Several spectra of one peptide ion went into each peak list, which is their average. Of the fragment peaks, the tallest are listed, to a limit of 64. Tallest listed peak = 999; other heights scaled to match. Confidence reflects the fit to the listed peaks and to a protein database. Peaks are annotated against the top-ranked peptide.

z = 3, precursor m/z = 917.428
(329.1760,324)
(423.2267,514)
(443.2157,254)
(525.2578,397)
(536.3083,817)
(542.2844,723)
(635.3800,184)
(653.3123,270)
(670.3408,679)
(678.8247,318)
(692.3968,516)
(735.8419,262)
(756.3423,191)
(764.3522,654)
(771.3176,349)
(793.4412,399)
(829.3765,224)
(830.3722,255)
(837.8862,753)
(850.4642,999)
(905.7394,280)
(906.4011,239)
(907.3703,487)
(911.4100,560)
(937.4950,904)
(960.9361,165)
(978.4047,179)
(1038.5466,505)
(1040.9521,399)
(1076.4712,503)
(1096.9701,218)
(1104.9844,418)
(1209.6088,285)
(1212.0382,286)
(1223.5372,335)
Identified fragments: 329.18 = b4, 423.23 = y3, 443.22 = b5, 525.26 = b6-NH3, 536.31 = y4, 542.28 = b6, 635.38 = y5, 653.31 = b7-NH3, 670.34 = b7, 678.82 = y13(2+), 692.40 = y6, 735.84 = y14(2+), 764.35 = y15(2+), 793.44 = y7, 829.38 = y16-NH3(2+), 830.37 = b8, 837.89 = y16(2+), 850.46 = y8, 911.41 = precursor-H2O(3+), 937.50 = y9, 960.94 = y18(2+), 1038.55 = y10, 1040.95 = y19(2+), 1076.47 = b10, 1104.98 = y20(2+), 1209.61 = y12, 1223.54 = b11
Assignment: GTAVNVQC[Carbamidomethyl]M[Oxidation]VFGNM[Oxidation]GNTSGTGVLFTR
ID confidence: firm, 99%
Modifications: carbamidomethylation on C8, oxidation on M9 and oxidation on M14
Explained intensity: 85%
Backbone bonds with an ion: 18 of 25
Residues the ladder does not order: G1-V4, M9-V10, G15-N16, F24-R26

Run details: The sample analysed here came from Zea mays. Fragmentation method: CID.